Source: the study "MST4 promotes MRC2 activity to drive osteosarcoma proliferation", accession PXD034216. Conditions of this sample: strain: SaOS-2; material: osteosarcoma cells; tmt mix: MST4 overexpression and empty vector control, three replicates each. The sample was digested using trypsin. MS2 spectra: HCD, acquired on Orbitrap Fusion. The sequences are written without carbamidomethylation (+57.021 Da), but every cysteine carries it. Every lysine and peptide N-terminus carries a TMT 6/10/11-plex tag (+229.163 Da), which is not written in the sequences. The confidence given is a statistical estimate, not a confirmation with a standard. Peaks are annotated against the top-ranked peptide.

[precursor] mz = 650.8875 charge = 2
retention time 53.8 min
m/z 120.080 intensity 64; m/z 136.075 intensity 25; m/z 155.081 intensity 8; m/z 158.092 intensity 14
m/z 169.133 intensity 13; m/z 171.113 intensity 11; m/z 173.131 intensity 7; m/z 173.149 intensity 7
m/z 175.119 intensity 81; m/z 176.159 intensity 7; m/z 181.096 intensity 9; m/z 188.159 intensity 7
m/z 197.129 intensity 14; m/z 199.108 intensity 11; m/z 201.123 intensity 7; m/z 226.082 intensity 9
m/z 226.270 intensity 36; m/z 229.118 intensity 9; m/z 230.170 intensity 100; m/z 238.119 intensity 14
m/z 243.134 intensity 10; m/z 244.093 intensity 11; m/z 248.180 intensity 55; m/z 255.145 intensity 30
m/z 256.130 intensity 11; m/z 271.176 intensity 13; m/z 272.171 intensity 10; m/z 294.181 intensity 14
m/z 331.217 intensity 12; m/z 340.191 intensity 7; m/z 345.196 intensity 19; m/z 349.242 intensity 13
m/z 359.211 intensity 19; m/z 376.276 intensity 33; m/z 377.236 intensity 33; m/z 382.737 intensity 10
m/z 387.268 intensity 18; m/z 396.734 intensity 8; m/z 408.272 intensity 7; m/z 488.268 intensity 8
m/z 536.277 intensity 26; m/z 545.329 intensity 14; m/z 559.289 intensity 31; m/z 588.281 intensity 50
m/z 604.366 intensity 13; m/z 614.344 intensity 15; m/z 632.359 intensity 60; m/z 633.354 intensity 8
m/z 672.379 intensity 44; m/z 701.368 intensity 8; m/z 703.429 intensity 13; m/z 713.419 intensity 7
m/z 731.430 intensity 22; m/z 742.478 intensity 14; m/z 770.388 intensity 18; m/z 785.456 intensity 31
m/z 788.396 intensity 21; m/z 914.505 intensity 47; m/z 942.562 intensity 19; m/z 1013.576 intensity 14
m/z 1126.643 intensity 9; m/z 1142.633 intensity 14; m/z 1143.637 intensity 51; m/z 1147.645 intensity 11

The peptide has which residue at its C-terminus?
Arginine (R).

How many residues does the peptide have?
A total of 9 residues.

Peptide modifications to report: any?
The answer is no.

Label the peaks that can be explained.
158.092 y1-17
175.119 y1
230.170 cleaved tag
271.176 y2-17
331.217 a1
359.211 b1
387.268 y3
559.289 b3
672.379 b4
742.478 y6
785.456 b5
914.505 b6
942.562 y8
1013.576 b7
1126.643 b8

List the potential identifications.
EAEILEVLR [99%]